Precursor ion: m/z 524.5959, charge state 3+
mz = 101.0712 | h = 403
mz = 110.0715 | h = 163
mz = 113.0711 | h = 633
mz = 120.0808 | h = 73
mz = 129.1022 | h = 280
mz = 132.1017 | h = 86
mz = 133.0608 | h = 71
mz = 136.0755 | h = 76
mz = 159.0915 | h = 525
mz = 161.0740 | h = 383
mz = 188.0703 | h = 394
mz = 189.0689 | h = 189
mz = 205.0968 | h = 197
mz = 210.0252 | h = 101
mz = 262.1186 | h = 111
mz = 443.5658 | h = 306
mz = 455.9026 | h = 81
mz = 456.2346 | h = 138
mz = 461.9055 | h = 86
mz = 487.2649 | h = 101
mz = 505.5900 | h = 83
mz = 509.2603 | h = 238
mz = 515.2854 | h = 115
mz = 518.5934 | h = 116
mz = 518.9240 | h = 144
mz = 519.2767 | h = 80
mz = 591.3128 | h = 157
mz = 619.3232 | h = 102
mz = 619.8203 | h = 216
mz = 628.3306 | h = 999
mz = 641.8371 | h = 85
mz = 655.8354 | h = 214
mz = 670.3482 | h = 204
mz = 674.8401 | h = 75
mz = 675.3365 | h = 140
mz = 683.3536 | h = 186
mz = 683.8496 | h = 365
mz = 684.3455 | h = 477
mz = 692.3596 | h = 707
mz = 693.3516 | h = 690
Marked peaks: y1 +W (205.0968), y2 +G (262.1186), y8++ (515.2854), y10++ +PE (628.3306), y11++ +Q (692.3596), y11+++ (461.9055), y12+++ +M (505.5900), b2 +GM (189.0689), b10++ (591.3128), b11++ +E (655.8354), b12++ +G (684.3455), y10-H2O++ (619.3232), y10-NH3++ (619.8203), y11-H2O++ (683.3536), y11-NH3++ (683.8496), b12-H2O++ (675.3365), a2 (161.0740), parent-H2O+++ (518.5934), parent-NH3+++ (518.9240), immonium Q (101.0712), immonium W (159.0915)
Assignment: GMQPERTRPKEGW
ID confidence: 0.99
Modified residues: none; Calculated mass: 1570.7674 Da; Error: -1.0 ppm; Intensity explained: 60%; Bond coverage: 7 of 12; Protein: DAZ-associated protein 1 (DAZAP1, Q96EP5); Location: 89-101; Taxon: Homo sapiens; Measured neutral mass: 1570.766 Da; Peptide ends: one end was not made by the enzyme; Order not shown by the fragments: P4-E5, R6-K10

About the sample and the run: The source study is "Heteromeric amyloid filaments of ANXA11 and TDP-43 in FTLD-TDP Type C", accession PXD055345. The sample material stems from Homo sapiens. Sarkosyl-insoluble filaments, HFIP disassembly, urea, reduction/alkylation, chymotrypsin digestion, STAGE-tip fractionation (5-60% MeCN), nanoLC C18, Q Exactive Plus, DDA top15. Experimental condition: material: prefrontal cortex, sarkosyl-insoluble filament extract; clinical group: FTLD-TDP type C; extract: sarkosyl-insoluble, chymotrypsin digest; fraction: 2. Proteolysis was carried out with chymotrypsin. Fragmentation was carried out by HCD, with Q Exactive Plus as the instrument.